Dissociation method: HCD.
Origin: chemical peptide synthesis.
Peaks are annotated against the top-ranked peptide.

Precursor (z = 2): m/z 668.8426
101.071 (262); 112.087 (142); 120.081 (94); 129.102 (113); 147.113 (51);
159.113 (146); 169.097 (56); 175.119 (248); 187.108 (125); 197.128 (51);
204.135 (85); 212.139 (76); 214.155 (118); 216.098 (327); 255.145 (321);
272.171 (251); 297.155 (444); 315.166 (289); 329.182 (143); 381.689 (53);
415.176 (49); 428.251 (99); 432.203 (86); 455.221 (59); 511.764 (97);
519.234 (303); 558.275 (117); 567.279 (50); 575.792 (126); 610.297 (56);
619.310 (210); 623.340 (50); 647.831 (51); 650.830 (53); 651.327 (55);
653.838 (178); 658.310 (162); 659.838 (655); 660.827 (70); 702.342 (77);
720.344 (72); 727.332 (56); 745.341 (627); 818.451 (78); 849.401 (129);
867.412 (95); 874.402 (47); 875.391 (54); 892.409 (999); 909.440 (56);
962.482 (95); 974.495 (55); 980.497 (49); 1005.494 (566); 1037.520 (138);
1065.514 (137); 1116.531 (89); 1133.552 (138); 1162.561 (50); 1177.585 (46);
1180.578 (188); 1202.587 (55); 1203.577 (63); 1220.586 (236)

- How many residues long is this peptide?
  The peptide has 11 residues.

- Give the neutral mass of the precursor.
  1335.671 Da. Working: subtract the proton mass 1.00728 from the m/z, then multiply by 2.

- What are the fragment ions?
  y7-17 at 892.409 | precursor-18^2+ at 659.838 | y6-17 at 745.341 | y8-17 at 1005.494 | b3-18 at 297.155 | internal-SQ at 216.098 | y2-17 at 255.145 | y4 at 519.234 | b3 at 315.166 | Q immonium at 101.071 | y2 at 272.171 | y1 at 175.119 | y10-17 at 1220.586 | y10^2+ at 619.310 | y5-17 at 658.310 | a2 at 159.113 | internal-SQL at 329.182 | R-17 immonium at 112.087 | y9-17 at 1133.552 | a9 at 1037.520 | b9 at 1065.514 | y9^2+ at 575.792 | b2 at 187.108 | b4 at 428.251 | y8^2+ at 511.764 | F immonium at 120.081 | y3 at 432.203 | b7 at 818.451 | y7^2+ at 455.221 | y7 at 909.440 | b2-18 at 169.097 | y6^2+ at 381.689 | b10 at 1162.561 | y9-17^2+ at 567.279 | y3-17 at 415.176

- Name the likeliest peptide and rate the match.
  {"VSQLFSRSC(+57.02)PR": 0.99}

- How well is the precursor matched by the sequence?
  Calculated m/z 668.8432 implies an error of -0.8 ppm.

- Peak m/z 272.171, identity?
  m/z 272.171 is y2: the last 2 residues (PR), charge 1+.

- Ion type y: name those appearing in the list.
  y1, y2, y3, y4, y6, y7, y8, y9 and y10.